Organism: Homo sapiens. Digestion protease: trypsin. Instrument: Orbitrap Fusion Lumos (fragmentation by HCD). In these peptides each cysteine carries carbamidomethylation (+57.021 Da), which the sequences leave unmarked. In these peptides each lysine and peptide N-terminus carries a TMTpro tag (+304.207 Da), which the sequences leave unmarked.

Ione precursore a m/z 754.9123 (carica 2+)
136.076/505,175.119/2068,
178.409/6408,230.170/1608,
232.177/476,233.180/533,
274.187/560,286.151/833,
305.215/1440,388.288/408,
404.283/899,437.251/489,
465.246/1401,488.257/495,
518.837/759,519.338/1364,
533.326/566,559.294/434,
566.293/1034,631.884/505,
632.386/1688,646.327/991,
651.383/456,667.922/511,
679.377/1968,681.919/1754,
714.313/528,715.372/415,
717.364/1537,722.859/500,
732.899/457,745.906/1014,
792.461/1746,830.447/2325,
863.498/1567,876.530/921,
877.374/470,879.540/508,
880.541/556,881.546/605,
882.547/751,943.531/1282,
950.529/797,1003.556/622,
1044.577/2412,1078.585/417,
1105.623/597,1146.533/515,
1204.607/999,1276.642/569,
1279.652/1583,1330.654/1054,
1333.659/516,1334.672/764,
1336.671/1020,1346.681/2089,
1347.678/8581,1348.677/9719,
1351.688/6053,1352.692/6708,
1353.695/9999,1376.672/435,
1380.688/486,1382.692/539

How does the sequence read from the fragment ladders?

Precursor m/z 754.9123, charge 2+, neutral mass 1507.810 Da.

y ions read from the C-terminal end; the starting point is water plus a proton (19.018):
y1 175.119: +156.101 = R
y ion 488.257: +313.138 = an unresolved gap
y ion 559.294: +71.037 = A
y ion 646.327: +87.033 = S
y ion 717.364: +71.037 = A
y ion 830.447: +113.083 = L/I
y ion 943.531: +113.084 = L/I
y ion 1044.577: +101.046 = T
How far from the last y ion to MH+? 464.24 = C(+57.02) with the terminal +304.21

b series, N-terminal residue first, counted from a proton (1.007):
b1 465.246: +464.239 = C(+57.02) with the terminal +304.21
b2 566.293: +101.047 = T
b3 679.377: +113.084 = L/I
b4 792.461: +113.084 = L/I
b5 863.498: +71.037 = A
b6 950.529: +87.031 = S
b ion 1078.585: +128.056 = possibly Q, or A + G (order not shown)
Whole peptide (MH+, less water) minus the last b ion: 412.22 = an unresolved gap

The complement of y 488.257 lies 57.02 from b 1078.585: G
The complement of y 175.119 lies 256.12 from b 1078.585: a gap consistent with Q + Q

These singly charged ions give only part of the sequence: CTLLASAG{256.12}R. Leu and Ile weigh the same, so both are written L.

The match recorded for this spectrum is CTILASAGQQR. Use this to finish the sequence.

256.12 Da is QQ, whose residues add up to 256.117.
Its calculated mass is 1507.810 Da, and the precursor gives 1507.810.

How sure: 99%
Fragment ions:
175.119  y1
286.151  y2-NH3
305.215  whole tag
437.251  a1
465.246  b1
488.257  y4
559.294  y5
566.293  b2
646.327  y6
651.383  a3
679.377  b3
717.364  y7
745.906  p-H2O 2+
792.461  b4
830.447  y8
863.498  b5
943.531  y9
950.529  b6
1003.556  b7-H2O
1044.577  y10
1078.585  b8